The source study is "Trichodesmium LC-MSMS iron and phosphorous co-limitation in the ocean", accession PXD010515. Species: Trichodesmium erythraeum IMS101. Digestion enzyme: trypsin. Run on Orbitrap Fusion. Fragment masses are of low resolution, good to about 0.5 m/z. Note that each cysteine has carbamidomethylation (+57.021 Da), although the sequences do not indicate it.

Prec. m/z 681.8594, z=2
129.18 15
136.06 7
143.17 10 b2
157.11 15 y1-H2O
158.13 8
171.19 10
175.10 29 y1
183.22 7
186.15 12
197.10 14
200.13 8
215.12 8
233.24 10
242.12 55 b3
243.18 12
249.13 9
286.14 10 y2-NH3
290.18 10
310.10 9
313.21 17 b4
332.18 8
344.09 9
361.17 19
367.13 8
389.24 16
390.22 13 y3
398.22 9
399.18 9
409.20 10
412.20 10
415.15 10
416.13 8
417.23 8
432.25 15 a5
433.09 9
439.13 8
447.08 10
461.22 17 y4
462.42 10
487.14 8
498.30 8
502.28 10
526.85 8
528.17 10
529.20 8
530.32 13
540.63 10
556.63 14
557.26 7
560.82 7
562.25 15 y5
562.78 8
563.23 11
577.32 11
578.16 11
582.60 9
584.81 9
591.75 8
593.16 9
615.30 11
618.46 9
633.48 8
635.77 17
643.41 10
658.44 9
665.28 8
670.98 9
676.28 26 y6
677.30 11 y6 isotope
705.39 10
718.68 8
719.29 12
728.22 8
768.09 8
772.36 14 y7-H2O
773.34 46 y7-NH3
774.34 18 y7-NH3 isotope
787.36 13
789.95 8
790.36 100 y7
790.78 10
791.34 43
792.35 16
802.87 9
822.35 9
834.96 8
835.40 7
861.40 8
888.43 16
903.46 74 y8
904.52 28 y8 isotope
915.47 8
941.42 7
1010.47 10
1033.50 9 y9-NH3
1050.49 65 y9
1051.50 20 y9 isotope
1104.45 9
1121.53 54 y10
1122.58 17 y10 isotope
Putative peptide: AAVAFINNTASQR
Confidence in the match: 0.99
Mods: none
Elemental formula: C58H95N19O19
Calculated monoisotopic mass: 1361.7052 Da
Share of listed intensity explained: 46%
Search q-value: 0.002
Precursor neutral mass: 1361.704 Da